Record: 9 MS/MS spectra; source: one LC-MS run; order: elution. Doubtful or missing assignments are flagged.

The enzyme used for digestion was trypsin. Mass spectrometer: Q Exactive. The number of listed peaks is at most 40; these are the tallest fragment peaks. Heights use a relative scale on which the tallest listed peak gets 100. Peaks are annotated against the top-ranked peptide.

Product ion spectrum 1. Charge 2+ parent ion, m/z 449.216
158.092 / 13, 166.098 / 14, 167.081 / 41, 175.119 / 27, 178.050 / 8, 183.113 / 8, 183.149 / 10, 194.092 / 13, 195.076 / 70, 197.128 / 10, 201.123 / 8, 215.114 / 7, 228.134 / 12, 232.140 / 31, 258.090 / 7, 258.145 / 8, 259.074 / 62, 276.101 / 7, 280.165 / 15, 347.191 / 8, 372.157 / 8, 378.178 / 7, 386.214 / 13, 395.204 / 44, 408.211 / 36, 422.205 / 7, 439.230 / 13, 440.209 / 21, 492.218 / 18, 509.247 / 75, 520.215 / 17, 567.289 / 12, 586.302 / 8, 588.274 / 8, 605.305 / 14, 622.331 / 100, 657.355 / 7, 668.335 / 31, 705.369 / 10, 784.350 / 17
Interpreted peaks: 175.12: y1 +R, 232.14: y2 +G, 395.20: y3 +Y, 509.25: y4 +N, 622.33: y5 +L, 276.10: b2 +QM(+15.99), 158.09: y1-NH3, 215.11: y2-NH3, 378.18: y3-NH3, 492.22: y4-NH3, 605.31: y5-NH3, 705.37: y6-CH4SO, 258.09: b2-H2O, 259.07: b2-NH3, 372.16: b3-NH3, 439.23: b4-CH4SO, 440.21: parent-H2O²⁺, 228.13: internal LN
Interpretation: QM(+15.99)LNYGR (very strong, 99%)

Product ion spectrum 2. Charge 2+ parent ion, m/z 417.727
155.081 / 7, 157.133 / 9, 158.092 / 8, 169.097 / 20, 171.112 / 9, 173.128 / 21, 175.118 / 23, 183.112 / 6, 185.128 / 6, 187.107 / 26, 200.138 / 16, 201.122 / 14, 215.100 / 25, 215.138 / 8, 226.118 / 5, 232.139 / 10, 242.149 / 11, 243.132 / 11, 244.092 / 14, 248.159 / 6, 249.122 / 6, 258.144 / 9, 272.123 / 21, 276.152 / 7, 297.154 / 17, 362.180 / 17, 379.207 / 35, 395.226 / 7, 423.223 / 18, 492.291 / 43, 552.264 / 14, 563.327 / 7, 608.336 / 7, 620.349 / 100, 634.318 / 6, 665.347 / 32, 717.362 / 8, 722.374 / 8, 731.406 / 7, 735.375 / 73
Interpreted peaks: 175.12: y1 +R, 232.14: y2 +G, 379.21: y3 +F, 492.29: y4 +I, 563.33: y5 +A, 620.35: y6 +G, 735.38: y7 +D, 215.10: b2 +VD, 272.12: b3 +G, 158.09: y1-NH3, 362.18: y3-NH3, 717.36: y7-H2O, 187.11: a2, 157.13: internal AI-CO, 185.13: internal AI, 242.15: internal GAI, 244.09: internal DGA
Interpretation: VDGAIFGR (very strong, 99%)

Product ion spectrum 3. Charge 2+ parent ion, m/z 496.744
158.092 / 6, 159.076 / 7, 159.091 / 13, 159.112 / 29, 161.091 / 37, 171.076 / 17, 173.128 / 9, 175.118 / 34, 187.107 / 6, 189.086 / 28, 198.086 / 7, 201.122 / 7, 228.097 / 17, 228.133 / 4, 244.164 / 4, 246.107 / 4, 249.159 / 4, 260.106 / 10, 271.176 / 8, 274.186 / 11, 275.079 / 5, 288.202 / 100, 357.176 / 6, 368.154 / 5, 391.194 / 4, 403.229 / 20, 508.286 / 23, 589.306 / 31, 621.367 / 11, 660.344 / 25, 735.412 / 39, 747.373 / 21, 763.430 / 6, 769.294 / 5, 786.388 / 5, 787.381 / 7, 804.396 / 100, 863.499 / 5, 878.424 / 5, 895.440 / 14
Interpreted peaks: 175.12: y1 +R, 288.20: y2 +L, 403.23: y3 +D, 589.31: y4 +W, 660.34: y5 +A, 747.37: y6 +S, 804.40: y7 +G, 189.09: b2 +ST, 246.11: b3 +G, 158.09: y1-NH3, 271.18: y2-NH3, 786.39: y7-H2O, 171.08: b2-H2O, 228.10: b3-H2O, 161.09: a2, 159.08: internal TG, 159.09: imm. W
Interpretation: STGSAWDLR (very strong, 99%)

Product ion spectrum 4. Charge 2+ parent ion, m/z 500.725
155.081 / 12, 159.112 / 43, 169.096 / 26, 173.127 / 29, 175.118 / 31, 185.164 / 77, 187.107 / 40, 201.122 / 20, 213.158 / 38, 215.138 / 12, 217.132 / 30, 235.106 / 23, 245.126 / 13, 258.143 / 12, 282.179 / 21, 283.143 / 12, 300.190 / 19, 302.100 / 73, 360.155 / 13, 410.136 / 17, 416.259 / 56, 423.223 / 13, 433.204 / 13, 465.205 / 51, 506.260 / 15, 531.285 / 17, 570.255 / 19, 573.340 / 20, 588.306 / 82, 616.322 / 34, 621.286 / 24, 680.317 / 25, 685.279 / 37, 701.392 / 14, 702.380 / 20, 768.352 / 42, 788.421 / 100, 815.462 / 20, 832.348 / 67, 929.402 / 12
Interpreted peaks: 423.22: y3 +FEK, 570.26: y4 +M(+15.99), 685.28: y5 +D, 832.35: y6 +F, 929.40: y7 +P, 465.21: y7²⁺, 169.10: b2 +AP, 258.14: y2-H2O, 506.26: y4-CH4SO, 621.29: y5-CH4SO, 768.35: y6-CH4SO, 433.20: y7-CH4SO²⁺
Interpretation: APFDM(+15.99)FEK (very strong, 99%)

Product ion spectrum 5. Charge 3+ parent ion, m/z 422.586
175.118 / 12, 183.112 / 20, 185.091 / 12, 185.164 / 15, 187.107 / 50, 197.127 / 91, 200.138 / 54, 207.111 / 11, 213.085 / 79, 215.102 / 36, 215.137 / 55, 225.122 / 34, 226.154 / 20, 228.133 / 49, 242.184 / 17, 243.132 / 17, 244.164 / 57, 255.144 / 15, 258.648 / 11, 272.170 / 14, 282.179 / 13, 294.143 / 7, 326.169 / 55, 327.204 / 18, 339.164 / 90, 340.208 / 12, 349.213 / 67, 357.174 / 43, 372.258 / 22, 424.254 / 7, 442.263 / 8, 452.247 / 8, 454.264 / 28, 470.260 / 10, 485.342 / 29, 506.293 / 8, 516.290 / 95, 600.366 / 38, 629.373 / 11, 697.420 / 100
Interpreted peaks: 357.17: b3 +IDQ, 470.26: b4 +I, 697.42: b6 +VK, 349.21: b6²⁺, 339.16: b3-H2O, 452.25: b4-H2O, 340.21: b6-H2O²⁺, 442.26: a4
Interpretation: IDQIVKHWVK (very weak, 30%); alternatively MKTLLFLFPR (very weak, 5%)
The fragments do not clearly separate these candidates.

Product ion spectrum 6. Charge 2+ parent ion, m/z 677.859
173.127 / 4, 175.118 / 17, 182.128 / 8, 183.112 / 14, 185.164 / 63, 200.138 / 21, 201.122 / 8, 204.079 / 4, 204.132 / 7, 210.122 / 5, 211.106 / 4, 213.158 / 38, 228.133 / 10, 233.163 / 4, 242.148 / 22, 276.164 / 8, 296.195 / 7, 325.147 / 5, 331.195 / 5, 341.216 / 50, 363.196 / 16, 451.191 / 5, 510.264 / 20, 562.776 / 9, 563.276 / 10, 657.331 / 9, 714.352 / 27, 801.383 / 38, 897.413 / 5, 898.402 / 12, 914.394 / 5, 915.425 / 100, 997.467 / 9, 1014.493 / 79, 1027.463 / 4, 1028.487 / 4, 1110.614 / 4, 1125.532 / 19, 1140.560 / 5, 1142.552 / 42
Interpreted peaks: 175.12: y1 +R, 276.16: y2 +T, 363.20: y3 +S, 510.26: y4 +F, 657.33: y5 +F, 714.35: y6 +G, 801.38: y7 +S, 915.43: y8 +N, 1014.49: y9 +V, 1142.55: y10 +Q, 213.16: b2 +VL, 341.22: b3 +Q, 897.41: y8-H2O, 898.40: y8-NH3, 997.47: y9-NH3, 1125.53: y10-NH3, 562.78: y10-H2O²⁺, 185.16: a2, 200.14: internal QV-CO, 228.13: internal QV, 242.15: internal LQ, 563.28: y10-H2O²⁺ iso1
Interpretation: VLQVNSGFFSTR (very strong, 99%)

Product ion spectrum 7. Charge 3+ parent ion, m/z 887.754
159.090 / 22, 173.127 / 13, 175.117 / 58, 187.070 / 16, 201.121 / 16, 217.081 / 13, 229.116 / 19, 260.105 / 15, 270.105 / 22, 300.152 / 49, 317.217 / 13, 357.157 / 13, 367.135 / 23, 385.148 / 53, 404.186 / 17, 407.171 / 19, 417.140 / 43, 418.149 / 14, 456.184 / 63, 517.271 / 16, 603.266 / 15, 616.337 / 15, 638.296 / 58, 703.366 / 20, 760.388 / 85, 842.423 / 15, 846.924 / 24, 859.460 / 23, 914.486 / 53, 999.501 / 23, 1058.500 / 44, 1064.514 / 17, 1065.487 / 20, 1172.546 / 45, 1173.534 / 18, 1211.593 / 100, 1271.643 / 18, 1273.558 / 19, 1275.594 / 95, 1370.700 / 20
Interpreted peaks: 175.12: y1 +R, 404.19: y3 +ND, 517.27: y4 +L, 616.34: y5 +V, 703.37: y6 +S, 760.39: y7 +G, 859.46: y8 +V, 1275.59: y12, 638.30: y12²⁺, 1273.56: b12, 842.42: y8-NH3, 1211.59: y12-CH4SO, 270.11: internal PDG, 300.15: internal ALD, 417.14: internal PDGM(+15.99)
Interpretation: AALDTGAFDTFYLPDGM(+15.99)VGSVLNDR (strong, 90%)

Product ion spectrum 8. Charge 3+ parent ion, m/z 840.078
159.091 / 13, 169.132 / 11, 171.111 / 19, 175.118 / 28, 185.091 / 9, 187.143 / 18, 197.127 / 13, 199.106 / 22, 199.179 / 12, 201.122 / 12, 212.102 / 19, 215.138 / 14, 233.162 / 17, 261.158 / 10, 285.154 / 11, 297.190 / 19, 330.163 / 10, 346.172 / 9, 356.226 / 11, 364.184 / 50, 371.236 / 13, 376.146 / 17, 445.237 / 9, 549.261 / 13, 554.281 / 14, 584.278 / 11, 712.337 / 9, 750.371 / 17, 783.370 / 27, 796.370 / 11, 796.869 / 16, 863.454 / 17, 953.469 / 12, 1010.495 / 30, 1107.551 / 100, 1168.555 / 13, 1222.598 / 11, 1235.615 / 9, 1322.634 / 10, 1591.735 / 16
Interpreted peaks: 175.12: y1 +R, 584.28: y4 +FFD, 712.34: y5 +Q, 783.37: y6 +A, 953.47: y8 +GI, 1010.50: y9 +G, 1107.55: y10 +P, 554.28: y10²⁺, 1235.62: y12 +GA, 1322.63: y13 +S, 261.16: b2 +FL, 233.16: a2, 212.10: internal PGG
Interpretation: FLQQGFQM(+15.99)LSSGAPGGIAQFFDR (strong, 90%)

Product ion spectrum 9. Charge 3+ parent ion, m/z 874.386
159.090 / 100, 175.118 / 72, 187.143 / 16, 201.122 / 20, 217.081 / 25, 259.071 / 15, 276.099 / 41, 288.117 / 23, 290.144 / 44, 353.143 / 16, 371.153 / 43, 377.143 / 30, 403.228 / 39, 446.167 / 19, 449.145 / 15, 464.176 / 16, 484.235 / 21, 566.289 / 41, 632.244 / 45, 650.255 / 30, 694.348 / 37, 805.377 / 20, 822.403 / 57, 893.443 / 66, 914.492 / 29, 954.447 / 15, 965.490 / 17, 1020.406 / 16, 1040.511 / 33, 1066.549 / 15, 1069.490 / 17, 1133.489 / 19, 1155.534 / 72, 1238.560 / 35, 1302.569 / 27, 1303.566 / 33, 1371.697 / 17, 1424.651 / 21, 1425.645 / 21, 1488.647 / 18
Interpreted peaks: 175.12: y1 +R, 290.14: y2 +D, 403.23: y3 +I, 566.29: y4 +Y, 694.35: y5 +Q, 822.40: y6 +Q, 893.44: y7 +A, 1040.51: y8 +F, 1155.53: y9 +D, 1302.57: y10 +M(+15.99), 1488.65: y11 +W, 276.10: b2 +M(+15.99)Q, 377.14: b3 +T, 464.18: b4 +S, 650.26: b5 +W, 1020.41: b9, 1133.49: b10 +I, 805.38: y6-NH3, 1424.65: y11-CH4SO, 259.07: b2-NH3, 446.17: b4-H2O, 632.24: b5-H2O, 1069.49: b10-CH4SO, 371.15: internal PASD, 449.15: internal WM(+15.99)D, 484.24: internal PASDI, 159.09: imm. W, 1303.57: y10 iso1, 1425.65: y11-CH4SO iso1
Interpretation: M(+15.99)QTSWPASDIWM(+15.99)DFAQQYIDR (very strong, 99%)